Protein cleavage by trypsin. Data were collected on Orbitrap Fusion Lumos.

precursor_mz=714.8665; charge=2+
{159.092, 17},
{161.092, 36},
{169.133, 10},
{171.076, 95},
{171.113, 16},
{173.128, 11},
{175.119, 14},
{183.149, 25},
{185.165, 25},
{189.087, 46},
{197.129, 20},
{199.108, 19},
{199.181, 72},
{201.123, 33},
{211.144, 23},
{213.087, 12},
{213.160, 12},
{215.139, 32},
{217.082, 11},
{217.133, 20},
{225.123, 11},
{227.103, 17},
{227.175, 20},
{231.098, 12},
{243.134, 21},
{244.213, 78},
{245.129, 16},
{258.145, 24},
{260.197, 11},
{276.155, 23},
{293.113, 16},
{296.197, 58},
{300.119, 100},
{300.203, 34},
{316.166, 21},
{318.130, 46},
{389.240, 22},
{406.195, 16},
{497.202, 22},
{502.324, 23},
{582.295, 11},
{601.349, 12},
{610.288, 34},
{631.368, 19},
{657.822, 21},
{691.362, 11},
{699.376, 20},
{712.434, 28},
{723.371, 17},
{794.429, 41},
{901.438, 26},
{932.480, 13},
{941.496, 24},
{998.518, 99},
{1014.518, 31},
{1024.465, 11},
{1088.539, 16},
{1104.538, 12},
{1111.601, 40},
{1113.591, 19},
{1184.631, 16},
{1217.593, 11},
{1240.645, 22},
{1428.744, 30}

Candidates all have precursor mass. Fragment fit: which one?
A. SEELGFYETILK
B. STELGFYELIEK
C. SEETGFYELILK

Candidate B. Matching the b and y ions to the spectrum gives 2 for A, 11 for B and 2 for C.

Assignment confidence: 0.99
Assigned peaks: 161.092 is a2, 171.076 is b2-H2O, 189.087 is b2, 258.145 is y2-H2O, 276.155 is y2, 300.119 is b3-H2O, 318.130 is b3, 389.240 is y3, 406.195 is internal YEL, 497.202 is internal GFYE, 502.324 is y4, 631.368 is y5, 794.429 is y6, 941.496 is y7, 998.518 is y8, 1111.601 is y9, 1240.645 is y10